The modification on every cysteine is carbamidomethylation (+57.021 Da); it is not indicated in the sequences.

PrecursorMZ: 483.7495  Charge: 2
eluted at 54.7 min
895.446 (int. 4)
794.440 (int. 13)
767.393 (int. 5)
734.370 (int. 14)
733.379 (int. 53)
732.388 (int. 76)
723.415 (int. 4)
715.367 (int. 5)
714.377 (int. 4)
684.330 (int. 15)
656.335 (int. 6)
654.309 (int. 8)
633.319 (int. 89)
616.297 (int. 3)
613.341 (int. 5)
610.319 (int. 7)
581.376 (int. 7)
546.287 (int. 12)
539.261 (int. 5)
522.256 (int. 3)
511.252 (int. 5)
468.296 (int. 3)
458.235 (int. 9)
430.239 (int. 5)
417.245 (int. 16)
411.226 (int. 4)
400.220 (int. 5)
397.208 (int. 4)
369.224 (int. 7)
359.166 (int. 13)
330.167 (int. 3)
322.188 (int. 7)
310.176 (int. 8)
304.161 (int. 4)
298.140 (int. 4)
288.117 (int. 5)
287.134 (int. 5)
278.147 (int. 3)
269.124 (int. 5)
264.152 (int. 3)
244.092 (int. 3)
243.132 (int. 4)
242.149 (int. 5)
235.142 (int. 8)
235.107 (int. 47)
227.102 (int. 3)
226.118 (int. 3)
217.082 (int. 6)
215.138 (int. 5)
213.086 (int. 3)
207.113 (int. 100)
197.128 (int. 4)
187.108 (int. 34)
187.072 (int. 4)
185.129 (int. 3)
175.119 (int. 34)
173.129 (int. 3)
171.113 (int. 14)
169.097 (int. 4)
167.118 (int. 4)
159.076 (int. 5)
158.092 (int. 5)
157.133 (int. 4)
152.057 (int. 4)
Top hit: AYVSELER
Certainty: 0.99
Mods: none
Molecular formula: C42H67N11O15
Monoisotopic mass: 965.4818 Da
Matched intensity: 61%
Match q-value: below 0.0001
Observed mass: 965.484 Da
Matched peaks:
895.446 (int. 4) y7
794.440 (int. 13) none
767.393 (int. 5) none
734.370 (int. 14) none
733.379 (int. 53) none
732.388 (int. 76) y6
723.415 (int. 4) none
715.367 (int. 5) y6-NH3
714.377 (int. 4) y6-H2O
684.330 (int. 15) none
656.335 (int. 6) none
654.309 (int. 8) none
633.319 (int. 89) y5
616.297 (int. 3) y5-NH3
613.341 (int. 5) none
610.319 (int. 7) none
581.376 (int. 7) none
546.287 (int. 12) y4
539.261 (int. 5) none
522.256 (int. 3) none
511.252 (int. 5) none
468.296 (int. 3) none
458.235 (int. 9) none
430.239 (int. 5) none
417.245 (int. 16) y3
411.226 (int. 4) none
400.220 (int. 5) y3-NH3
397.208 (int. 4) none
369.224 (int. 7) none
359.166 (int. 13) none
330.167 (int. 3) int(SEL)
322.188 (int. 7) none
310.176 (int. 8) none
304.161 (int. 4) y2
298.140 (int. 4) none
288.117 (int. 5) none
287.134 (int. 5) y2-NH3
278.147 (int. 3) none
269.124 (int. 5) none
264.152 (int. 3) none
244.092 (int. 3) none
243.132 (int. 4) int(EL)
242.149 (int. 5) none
235.142 (int. 8) none
235.107 (int. 47) b2
227.102 (int. 3) none
226.118 (int. 3) none
217.082 (int. 6) int(SE)
215.138 (int. 5) int(EL-CO)
213.086 (int. 3) none
207.113 (int. 100) a2
197.128 (int. 4) none
187.108 (int. 34) int(VS)
187.072 (int. 4) none
185.129 (int. 3) none
175.119 (int. 34) y1
173.129 (int. 3) none
171.113 (int. 14) none
169.097 (int. 4) int(VS-H2O)
167.118 (int. 4) none
159.076 (int. 5) none
158.092 (int. 5) y1-NH3
157.133 (int. 4) none
152.057 (int. 4) none
Likely interfering peptide: SDRVPEIDQTYK, 3+, precursor 484.24. Ions: 310.176 is y2, 359.166 is b3, 411.226 is y3, 458.235 is b4, 654.309 is y5, 684.330 is b6, 767.393 is y6

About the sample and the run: Species in the dataset: Alteromonas macleodii and Ruegeria pomeroyi DSS-3. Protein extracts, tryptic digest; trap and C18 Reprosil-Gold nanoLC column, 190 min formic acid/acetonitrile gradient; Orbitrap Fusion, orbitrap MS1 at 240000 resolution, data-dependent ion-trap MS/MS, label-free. The sample: strain: DSS-3; material: cells; medium: glucose + acetate. Enzyme: trypsin. Acquisition instrument: Orbitrap Fusion.